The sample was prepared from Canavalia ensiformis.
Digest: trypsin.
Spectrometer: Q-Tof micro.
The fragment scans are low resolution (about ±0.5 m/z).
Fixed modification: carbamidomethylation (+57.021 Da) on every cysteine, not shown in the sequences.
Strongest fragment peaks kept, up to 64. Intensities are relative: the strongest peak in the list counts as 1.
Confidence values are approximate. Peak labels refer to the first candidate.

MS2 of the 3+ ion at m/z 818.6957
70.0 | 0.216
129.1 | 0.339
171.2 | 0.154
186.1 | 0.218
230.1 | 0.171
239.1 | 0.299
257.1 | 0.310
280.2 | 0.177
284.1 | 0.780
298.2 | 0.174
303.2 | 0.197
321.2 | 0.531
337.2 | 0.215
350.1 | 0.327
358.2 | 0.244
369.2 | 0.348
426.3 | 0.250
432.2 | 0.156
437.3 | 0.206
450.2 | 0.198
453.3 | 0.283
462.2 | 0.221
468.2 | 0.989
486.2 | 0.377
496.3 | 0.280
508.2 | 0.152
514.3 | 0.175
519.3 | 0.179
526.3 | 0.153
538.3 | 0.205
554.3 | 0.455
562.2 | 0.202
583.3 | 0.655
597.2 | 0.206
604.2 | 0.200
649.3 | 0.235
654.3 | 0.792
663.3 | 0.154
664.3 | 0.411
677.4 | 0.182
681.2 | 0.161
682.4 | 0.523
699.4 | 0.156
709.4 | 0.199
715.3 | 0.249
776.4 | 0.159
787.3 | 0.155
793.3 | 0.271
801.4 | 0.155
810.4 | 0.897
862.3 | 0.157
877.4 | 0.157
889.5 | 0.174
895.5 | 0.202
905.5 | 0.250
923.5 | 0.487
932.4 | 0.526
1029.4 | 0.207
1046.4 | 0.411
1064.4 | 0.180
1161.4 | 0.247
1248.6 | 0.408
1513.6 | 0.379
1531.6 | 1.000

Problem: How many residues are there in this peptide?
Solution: Residues: 23.

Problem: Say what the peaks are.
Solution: y14 1531.6; y4 468.2; b8 810.4; y6 654.3; y5 583.3; y3 321.2; y8 932.4; b7 682.4; b9 923.5; b6 554.3; b7-H2O 664.3; y9 1046.4; y11 1248.6; y1-H2O or b3^2 129.1; b3 257.1; b3-H2O 239.1; b5 453.3; b8-NH3 793.3; b9-H2O 905.5; y10 1161.4; b9^2 462.2; b2 186.1; immonium P 70.0; b4-NH3 337.2; y9-NH3 1029.4; a9 895.5; b12^2 604.2; y4-H2O 450.2; y3-H2O 303.2

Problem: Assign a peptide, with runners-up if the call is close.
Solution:
* GKAPVTQQLPGESDNDYADFSSK - near certain, 99%

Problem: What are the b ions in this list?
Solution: b2, b3, b5, b6, b7, b8, b9 and b12.

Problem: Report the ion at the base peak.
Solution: Identity of m/z 1531.6: y14 - the last 14 residues (PGESDNDYADFSSK), charge 1+.

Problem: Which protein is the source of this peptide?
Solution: NAD-dependent epimerase/dehydratase domain-containing protein (VNO77_18255, A0AAN9QHG7, Canavalia gladiata), residues 86 to 108.

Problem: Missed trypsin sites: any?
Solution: 1, after K2.